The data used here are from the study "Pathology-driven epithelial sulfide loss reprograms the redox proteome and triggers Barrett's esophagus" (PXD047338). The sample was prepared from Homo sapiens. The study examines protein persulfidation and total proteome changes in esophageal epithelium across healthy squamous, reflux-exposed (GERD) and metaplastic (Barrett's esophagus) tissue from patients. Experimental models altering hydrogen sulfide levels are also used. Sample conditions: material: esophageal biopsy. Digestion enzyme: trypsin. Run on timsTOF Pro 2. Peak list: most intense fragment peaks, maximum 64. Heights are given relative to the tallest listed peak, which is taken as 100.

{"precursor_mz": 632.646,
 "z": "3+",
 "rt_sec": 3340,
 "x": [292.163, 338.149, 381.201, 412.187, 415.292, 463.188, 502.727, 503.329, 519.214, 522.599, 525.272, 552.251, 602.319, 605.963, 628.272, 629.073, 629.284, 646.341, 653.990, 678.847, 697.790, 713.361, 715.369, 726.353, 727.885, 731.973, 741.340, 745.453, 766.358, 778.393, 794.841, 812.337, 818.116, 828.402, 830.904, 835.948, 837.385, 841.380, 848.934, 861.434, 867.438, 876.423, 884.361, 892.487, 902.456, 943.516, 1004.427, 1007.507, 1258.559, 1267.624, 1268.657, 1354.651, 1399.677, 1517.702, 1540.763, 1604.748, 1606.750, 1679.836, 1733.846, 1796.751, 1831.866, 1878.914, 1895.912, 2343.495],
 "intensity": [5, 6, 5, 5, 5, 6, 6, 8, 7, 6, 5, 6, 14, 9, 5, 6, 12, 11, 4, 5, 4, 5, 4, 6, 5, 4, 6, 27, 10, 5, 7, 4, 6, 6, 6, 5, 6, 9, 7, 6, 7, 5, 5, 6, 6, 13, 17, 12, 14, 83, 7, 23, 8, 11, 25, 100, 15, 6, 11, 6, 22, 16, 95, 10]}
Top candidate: YKSYSPYDM(+15.99)LESIRK - very high, 99%
Modified residues: oxidation on M9
Calculated monoisotopic mass: 1894.9135 Da
Cleavages seen: 9 of 14
Peak identities: b2 (292.163), b8++ (502.727), y4 (503.329), b5 (629.284), b6 (726.353), y6 (745.453), y7 (892.487), y8-CH4SO (943.516), b8 (1004.427), y8 (1007.507), y10 (1267.624), y11 (1354.651), y12 (1517.702), y13 (1604.748), parent (1895.912)